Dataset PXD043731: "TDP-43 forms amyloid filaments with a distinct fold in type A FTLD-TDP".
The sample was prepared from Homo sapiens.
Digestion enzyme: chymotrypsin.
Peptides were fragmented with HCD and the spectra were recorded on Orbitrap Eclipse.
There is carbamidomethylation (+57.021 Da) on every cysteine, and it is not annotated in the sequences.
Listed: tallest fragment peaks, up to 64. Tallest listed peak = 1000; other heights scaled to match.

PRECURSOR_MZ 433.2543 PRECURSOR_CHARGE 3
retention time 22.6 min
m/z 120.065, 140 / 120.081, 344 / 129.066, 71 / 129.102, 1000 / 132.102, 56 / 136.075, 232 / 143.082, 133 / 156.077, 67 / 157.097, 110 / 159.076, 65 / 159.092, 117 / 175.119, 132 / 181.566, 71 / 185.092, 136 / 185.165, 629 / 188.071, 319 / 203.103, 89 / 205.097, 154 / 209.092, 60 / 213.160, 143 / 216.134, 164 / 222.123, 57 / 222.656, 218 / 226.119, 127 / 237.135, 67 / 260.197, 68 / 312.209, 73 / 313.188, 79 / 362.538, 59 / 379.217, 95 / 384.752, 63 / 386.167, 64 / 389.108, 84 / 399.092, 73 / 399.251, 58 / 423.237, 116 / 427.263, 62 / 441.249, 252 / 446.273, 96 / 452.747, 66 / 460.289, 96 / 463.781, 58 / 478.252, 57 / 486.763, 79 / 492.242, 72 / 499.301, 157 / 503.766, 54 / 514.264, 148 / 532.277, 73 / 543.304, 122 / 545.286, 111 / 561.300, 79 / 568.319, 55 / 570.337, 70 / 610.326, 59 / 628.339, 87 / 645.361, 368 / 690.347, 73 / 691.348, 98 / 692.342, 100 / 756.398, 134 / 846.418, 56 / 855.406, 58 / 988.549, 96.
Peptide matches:
* VLPSKQPSSNKL: highly likely
Modifications: none | Formula: C57H100N16O18 | Explained intensity: 28% | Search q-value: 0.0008 | Protein: Mitochondrial amidoxime reducing component 2 (MTARC2, Q969Z3)
Explained peaks: {"132.10": "y1", "260.20": "y2", "645.36": "y6", "988.55": "y9", "543.30": "y10²⁺", "362.54": "y10³⁺", "213.16": "b2", "628.34": "y6-NH3", "756.40": "y7-NH3", "185.17": "a2", "313.19": "PSK internal", "386.17": "PSSN internal", "441.25": "PSKQ internal", "514.26": "PSSNK internal"}